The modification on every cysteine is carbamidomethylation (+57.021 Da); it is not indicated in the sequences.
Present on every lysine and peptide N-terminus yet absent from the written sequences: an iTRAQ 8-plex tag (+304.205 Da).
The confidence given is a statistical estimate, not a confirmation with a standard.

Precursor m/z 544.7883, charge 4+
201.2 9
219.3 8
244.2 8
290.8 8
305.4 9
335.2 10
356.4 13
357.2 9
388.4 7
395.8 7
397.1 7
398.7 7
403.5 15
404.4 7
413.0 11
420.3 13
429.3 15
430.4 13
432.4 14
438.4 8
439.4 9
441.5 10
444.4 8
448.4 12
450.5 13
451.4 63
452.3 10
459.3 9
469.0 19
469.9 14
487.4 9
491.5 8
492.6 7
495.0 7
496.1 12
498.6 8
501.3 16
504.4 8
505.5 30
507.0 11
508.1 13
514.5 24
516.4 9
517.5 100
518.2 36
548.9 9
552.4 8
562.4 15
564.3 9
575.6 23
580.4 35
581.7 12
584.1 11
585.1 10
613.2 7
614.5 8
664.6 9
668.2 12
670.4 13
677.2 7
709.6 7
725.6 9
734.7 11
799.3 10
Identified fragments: [(451.4, "y1"), (580.4, "y2"), (290.8, "y2 2+"), (709.6, "y3"), (677.2, "y10 2+"), (388.4, "b1"), (517.5, "b2"), (614.5, "b3"), (505.5, "b7 2+"), (548.9, "b8 2+"), (670.4, "b11 2+"), (734.7, "b12 2+"), (562.4, "y2-H2O"), (452.3, "y1 isotope")]
Likeliest peptide: T[Dehydrated]EPPLNASAGDQEEK
ID confidence: 75%
Other possibilities: TE[Dehydrated]PPLNASAGDQEEK, probability 10%
Same sequence; the site is what is uncertain.
Protein match: Hypoxia up-regulated protein 1 (Hyou1, Q63617); Location: 926-940; Precursor neutral mass: 2175.124 Da

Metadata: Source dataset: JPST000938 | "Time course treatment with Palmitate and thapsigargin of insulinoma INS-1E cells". The sample is from Rattus rattus. Proteins digested, iTRAQ 8-plex labelled, pooled, fractionated by liquid chromatography (fractions each run separately), analysed by LC-MS/MS on LTQ Orbitrap Velos. Cleaved with trypsin. Which instrument and fragmentation? LTQ Orbitrap Velos and CID. MS2 resolution: low (0.5 m/z tolerance).